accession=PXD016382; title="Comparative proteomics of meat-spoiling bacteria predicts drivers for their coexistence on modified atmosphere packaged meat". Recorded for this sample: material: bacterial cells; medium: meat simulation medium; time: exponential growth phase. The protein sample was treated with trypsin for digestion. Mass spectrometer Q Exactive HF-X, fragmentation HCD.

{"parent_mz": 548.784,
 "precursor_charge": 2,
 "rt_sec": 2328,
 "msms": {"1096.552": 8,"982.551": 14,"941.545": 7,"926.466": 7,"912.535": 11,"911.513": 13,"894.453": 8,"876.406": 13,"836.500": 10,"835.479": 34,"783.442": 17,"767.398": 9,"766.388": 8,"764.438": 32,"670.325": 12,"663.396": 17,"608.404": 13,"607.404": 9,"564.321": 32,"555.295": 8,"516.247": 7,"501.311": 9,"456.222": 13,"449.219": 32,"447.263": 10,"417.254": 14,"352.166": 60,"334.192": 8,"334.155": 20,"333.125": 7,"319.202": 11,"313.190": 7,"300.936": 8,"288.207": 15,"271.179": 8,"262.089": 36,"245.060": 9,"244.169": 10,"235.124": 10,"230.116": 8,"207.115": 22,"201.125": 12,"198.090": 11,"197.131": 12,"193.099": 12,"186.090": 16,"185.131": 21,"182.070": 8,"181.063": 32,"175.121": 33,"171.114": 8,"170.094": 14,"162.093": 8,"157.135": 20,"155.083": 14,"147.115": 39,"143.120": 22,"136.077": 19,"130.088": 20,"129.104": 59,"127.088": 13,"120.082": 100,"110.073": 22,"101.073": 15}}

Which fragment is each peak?
F immonium	120.08
y1-H2O	129.10
y1-NH3	130.09
y1	147.12
b2-CH4SO	198.09
b2-NH3	245.06
b2	262.09
b3	333.13
y4	417.25
y5	564.32
y6	663.40
y7	764.44
y8	835.48

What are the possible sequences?
1. NM[+15.9949]ATVFGNVK [99%]
Apparently also in the isolation window: FSGGSINAQIDVHDGK (3+), giving y4 456.22, y5 555.30, y6 670.33, y10 1096.55